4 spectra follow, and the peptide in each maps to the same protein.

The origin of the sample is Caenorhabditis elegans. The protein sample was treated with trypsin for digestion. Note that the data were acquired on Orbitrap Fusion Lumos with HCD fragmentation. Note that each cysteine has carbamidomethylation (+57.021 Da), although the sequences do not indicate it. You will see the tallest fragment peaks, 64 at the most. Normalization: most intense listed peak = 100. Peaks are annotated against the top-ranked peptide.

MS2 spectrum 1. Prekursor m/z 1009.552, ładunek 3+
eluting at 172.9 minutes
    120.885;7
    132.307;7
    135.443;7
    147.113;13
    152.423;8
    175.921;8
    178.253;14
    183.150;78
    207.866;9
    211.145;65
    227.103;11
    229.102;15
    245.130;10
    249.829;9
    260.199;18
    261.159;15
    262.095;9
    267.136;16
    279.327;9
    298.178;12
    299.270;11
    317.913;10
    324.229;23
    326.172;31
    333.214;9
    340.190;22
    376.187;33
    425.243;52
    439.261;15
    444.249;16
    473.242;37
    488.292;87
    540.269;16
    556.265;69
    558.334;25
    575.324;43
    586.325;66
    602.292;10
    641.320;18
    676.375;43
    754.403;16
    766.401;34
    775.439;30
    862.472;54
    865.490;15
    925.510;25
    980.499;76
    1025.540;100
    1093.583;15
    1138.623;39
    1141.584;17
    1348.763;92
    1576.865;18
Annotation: 147.11 y1, 183.15 internal PI-CO, 211.15 internal PI, 227.10 internal PE, 229.10 internal PM, 260.20 y2, 261.16 b2, 324.23 internal LPI, 326.17 internal DPI, 340.19 internal IPE, 376.19 b3, 425.24 internal DPLV, 439.26 internal DLPI, 473.24 b4, 488.29 y4, 556.27 internal PEITD, 558.33 a5, 575.32 y5, 586.33 b5, 676.38 y6, 775.44 y7, 862.47 y8, 925.51 b8, 1025.54 y9, 1138.62 y10, 1141.58 b10, 1348.76 y12, 1576.87 y14
Best candidate: LFDPIPEITDPLVDLPILYSVTSPMIK
Est. probability: 99%

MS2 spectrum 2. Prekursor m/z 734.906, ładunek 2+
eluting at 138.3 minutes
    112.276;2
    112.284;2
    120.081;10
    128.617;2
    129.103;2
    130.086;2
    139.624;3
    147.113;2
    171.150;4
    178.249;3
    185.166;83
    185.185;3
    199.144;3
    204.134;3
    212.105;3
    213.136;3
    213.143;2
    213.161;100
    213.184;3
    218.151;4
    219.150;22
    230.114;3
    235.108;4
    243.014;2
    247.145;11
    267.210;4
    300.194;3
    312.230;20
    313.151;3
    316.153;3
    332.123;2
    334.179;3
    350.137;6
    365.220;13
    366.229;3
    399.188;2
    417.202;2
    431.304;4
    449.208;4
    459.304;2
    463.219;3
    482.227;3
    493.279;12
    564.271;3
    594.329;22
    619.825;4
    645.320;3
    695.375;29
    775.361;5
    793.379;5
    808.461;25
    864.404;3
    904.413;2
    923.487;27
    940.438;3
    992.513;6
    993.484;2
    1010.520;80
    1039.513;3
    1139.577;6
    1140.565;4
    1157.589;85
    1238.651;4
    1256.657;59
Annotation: 120.08 imm F, 129.10 y1-H2O, 130.09 y1-NH3, 147.11 y1, 171.15 internal VV-CO, 185.17 a2, 199.14 internal VV, 212.11 internal TQ-H2O, 213.16 b2, 218.15 y2, 219.15 internal VF-CO, 230.11 internal TQ, 235.11 internal FS, 247.15 internal VF, 312.23 b3, 316.15 internal SDL, 332.12 internal FSD-H2O, 334.18 internal VFS, 350.14 internal FSD, 365.22 y3, 417.20 internal SDLT, 449.21 internal VFSD, 463.22 internal FSDL, 493.28 y4, 594.33 y5, 619.83 y11-H2O²⁺, 695.38 y6, 808.46 y7, 923.49 y8, 992.51 y9-H2O, 1010.52 y9, 1139.58 y10-H2O, 1140.57 y10-NH3, 1157.59 y10, 1238.65 y11-H2O, 1256.66 y11
Best candidate: LVVFSDLTTQFAK
Est. probability: 99%

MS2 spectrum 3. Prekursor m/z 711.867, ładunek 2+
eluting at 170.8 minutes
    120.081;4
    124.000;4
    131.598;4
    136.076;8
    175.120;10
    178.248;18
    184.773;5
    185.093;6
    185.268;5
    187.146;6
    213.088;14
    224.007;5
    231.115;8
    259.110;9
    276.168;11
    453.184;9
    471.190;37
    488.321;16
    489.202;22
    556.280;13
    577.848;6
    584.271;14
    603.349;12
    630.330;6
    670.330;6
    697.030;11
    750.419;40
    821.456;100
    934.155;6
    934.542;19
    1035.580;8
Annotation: 120.08 imm F, 175.12 y1, 231.12 a2, 259.11 b2, 276.17 y2, 471.19 b4-H2O, 488.32 y4, 489.20 b4, 584.27 b5-H2O, 603.35 y5, 750.42 y6, 821.46 y7, 934.54 y8, 1035.58 y9
Best candidate: (pyro)-QFETIAFDVLTR
Est. probability: 99%

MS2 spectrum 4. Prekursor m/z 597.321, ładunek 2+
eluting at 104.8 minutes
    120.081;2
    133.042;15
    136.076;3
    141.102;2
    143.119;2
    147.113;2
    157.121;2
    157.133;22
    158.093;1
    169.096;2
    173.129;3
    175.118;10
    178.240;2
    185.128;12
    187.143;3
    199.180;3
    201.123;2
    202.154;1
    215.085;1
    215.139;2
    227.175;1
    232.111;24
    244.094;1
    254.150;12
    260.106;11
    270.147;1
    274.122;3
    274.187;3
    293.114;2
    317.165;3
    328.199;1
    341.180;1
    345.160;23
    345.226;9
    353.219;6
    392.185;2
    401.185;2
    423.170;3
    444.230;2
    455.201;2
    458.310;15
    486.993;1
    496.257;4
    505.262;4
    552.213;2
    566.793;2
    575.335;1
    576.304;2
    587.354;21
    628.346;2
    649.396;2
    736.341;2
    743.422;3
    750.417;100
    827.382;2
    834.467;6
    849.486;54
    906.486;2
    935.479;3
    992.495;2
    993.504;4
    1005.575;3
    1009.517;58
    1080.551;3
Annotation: 133.04 imm C(cam), 136.08 imm Y, 157.13 a2, 158.09 y1-NH3, 175.12 y1, 185.13 b2, 232.11 internal CV-CO, 260.11 internal CV, 274.12 internal LC, 274.19 y2, 293.11 internal YE, 317.17 a3, 328.20 y3-NH3, 345.16 b3, 345.23 y3, 392.19 internal VYE, 423.17 internal CVY, 444.23 b4, 458.31 y4, 496.26 y8-H2O²⁺, 505.26 y8²⁺, 552.21 internal CVYE, 587.35 y5, 736.34 b6, 750.42 y6, 849.49 y7, 992.50 y8-NH3, 1009.52 y8
Best candidate: ALCVYEIAVR
Est. probability: 99%

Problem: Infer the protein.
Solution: Uncharacterized helicase C28H8.3 (C28H8.3, Q09475).